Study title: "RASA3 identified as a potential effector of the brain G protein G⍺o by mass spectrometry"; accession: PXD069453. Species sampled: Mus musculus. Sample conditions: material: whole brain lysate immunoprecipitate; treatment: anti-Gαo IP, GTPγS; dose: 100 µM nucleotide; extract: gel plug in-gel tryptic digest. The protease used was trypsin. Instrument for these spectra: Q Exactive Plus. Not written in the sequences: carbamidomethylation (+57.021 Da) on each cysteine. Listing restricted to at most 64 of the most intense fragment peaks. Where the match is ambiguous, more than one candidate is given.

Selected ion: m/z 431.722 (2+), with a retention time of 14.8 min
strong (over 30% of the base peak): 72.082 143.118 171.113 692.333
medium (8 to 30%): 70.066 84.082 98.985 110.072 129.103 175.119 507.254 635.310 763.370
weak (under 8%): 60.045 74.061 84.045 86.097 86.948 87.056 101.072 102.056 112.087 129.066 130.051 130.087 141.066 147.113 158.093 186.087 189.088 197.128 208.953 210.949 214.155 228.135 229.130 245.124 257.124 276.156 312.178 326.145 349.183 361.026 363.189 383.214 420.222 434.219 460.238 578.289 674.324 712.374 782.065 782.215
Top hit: VAGGASASSR (prob. 99%)
PTMs: none
Theoretical neutral mass: 861.4304 Da
Matched intensity: 76%
Backbone bonds with an ion: 8 of 9
Protein: Phosphatidylinositol-3-phosphate phosphatase MTMR1 (Mtmr1, Q9Z2C4)
Location: 35-44
Taxon: Mus musculus
Observed mass: 861.429 Da
Matched peaks: 72.082: imm. V | 692.333: y(8) | 143.118: a(2) | 171.113: b(2) | 763.370: y(9) | 507.254: y(5) | 175.119: y(1) | 635.310: y(7) | 420.222: y(4) | 186.087: internal AGG | 578.289: y(6) | 349.183: y(3) | 129.066: internal AG | 101.072: internal AG-CO | 158.093: y(1)-NH3 | 228.135: b(3) | 257.124: internal AGGA | 245.124: y(2)-NH3 | 112.087: imm. R-NH3 | 60.045: imm. S | 674.324: y(8)-H2O